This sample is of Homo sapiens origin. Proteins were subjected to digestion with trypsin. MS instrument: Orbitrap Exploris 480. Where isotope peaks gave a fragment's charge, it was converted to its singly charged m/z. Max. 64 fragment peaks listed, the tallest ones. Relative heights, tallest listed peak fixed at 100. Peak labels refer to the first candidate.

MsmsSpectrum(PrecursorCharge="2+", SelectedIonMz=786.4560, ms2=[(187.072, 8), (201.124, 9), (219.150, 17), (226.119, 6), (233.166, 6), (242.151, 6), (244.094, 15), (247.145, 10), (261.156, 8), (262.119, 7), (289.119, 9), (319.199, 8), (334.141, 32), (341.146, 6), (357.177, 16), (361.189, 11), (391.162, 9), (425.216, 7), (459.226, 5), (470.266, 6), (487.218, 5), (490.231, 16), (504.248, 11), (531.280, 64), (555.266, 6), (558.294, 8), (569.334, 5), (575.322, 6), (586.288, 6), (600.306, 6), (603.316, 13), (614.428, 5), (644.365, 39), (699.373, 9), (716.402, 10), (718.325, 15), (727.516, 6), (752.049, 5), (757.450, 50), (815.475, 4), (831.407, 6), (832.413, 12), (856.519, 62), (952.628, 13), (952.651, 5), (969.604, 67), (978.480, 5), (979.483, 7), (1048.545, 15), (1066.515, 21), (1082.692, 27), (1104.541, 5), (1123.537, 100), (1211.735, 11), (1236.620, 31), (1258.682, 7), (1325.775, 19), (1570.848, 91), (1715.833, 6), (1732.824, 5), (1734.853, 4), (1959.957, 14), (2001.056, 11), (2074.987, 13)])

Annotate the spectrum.
y2-NH3: 201.12
a2: 219.15
internal NE: 244.09
b2: 247.15
internal FN: 262.12
y3: 319.20
internal NEL: 357.18
b3: 361.19
internal FNE: 391.16
internal NELL: 470.27
b4: 490.23
internal FNEL: 504.25
y5: 531.28
a5: 575.32
b5-NH3: 586.29
b5: 603.32
y6: 644.37
b6-NH3: 699.37
b6: 716.40
y7: 757.45
b7: 815.48
y8: 856.52
y9: 969.60
y10: 1082.69
y11: 1211.74
y12: 1325.78

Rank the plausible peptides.
VFNELLVLLPDTAK 0.99

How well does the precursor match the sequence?
Calculated m/z: 786.4558; error: +0.3 ppm.

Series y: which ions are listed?
y3, y5, y6, y7, y8, y9, y10, y11 and y12.